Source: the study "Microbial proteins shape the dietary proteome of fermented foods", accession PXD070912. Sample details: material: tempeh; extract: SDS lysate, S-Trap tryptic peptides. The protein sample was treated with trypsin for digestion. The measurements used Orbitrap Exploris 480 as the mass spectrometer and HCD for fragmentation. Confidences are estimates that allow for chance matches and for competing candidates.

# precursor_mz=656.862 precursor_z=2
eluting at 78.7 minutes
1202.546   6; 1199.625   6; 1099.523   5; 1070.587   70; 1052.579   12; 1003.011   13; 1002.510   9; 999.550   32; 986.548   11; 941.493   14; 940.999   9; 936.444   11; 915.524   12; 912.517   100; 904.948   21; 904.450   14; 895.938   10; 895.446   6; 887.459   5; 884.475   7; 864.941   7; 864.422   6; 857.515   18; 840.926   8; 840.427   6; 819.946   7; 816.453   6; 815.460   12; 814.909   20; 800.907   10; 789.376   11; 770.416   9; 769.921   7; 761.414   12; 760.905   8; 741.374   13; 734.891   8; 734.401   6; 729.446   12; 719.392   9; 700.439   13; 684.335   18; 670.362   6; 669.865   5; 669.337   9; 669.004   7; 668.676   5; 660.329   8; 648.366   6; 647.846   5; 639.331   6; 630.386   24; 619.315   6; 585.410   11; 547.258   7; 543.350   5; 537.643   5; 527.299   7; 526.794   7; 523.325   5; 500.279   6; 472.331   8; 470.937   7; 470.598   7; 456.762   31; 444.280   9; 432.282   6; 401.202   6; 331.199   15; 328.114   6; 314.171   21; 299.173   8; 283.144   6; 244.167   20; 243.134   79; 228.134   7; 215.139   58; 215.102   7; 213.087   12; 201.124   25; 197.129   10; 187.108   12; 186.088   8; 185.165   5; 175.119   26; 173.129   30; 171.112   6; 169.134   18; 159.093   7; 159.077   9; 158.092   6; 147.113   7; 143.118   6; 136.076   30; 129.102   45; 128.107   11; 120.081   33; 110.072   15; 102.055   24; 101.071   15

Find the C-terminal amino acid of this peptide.
Arginine (R).

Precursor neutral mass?
Applying (m/z − 1.00728) × 2 yields 1311.709 Da.

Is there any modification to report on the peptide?
None to report.

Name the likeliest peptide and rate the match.
LEASPDDIALLR
Chance of being right: 0.99

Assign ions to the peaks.
102.055 immonium E
158.092 y_1-NH3+
175.119 y_1+
215.139 a_2+
243.134 b_2+
314.171 b_3+
328.114 int. PDD
401.202 b_4+
456.762 y_8++
500.279 y_9++
526.794 y_10-H2O++
527.299 y_10-H2O++ isotope
585.410 y_5+
700.439 y_6+
815.460 y_7+
912.517 y_8+
999.550 y_9+
1052.579 y_10-H2O+
1070.587 y_10+
1199.625 y_11+